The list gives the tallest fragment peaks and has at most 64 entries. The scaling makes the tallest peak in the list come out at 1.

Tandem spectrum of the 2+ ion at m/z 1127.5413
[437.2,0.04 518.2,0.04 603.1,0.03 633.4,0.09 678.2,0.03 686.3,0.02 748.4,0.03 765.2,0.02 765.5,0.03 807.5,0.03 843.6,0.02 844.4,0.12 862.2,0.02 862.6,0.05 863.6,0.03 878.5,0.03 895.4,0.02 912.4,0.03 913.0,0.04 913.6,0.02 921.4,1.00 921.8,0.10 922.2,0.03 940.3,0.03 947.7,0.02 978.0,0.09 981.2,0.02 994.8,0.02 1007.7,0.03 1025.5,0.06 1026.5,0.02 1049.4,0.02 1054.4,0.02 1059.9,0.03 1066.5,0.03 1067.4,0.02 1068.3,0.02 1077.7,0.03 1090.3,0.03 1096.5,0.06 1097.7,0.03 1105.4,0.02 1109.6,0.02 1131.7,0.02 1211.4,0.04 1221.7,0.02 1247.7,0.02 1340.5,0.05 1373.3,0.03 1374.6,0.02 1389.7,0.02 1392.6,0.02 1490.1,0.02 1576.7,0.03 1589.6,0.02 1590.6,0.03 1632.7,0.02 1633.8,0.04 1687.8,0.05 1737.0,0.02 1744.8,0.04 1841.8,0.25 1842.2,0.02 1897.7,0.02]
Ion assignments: y4 at 518.2, y5 at 678.2, y6-17 at 748.4, y6 at 765.2, b9-18 or y15^2 at 844.4, b9 at 862.6, b9+i at 863.6, y7 at 878.5, y17^2 at 921.4, y18^2 at 978.0, y10 at 1221.7, b13 at 1247.7, y12-18 at 1374.6, y12 at 1392.6, b16 at 1576.7, y14 at 1590.6, y15 at 1687.8, b17 at 1737.0, y16 at 1744.8, y17 at 1841.8
Proposed peptide: EGIIPGPPTGNTLELSC(cam)PNC(cam)K - almost certain, 99%
Modifications: carbamidomethylation on C17 and carbamidomethylation on C20
Chemical formula: C95H156N26O33S2
Theoretical neutral mass: 2253.0770 Da
Intensity explained: 59%
Bonds covered: 12 of 20
Organism: Prymnesium parvum
Neutral mass: 2253.068 Da

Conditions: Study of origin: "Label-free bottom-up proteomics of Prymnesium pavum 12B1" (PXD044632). Sample: Prymnesium parvum. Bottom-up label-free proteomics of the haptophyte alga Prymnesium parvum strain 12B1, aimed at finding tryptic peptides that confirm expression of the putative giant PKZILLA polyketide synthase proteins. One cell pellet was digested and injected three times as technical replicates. Sample details: strain: 12B1; material: lyophilized cell pellet; extract: tryptic peptides (urea/SDS lysate). enzyme=trypsin. Instrument used: Orbitrap Fusion. Fragmentation used: CID. Fragment masses are of low resolution, good to about 0.5 m/z.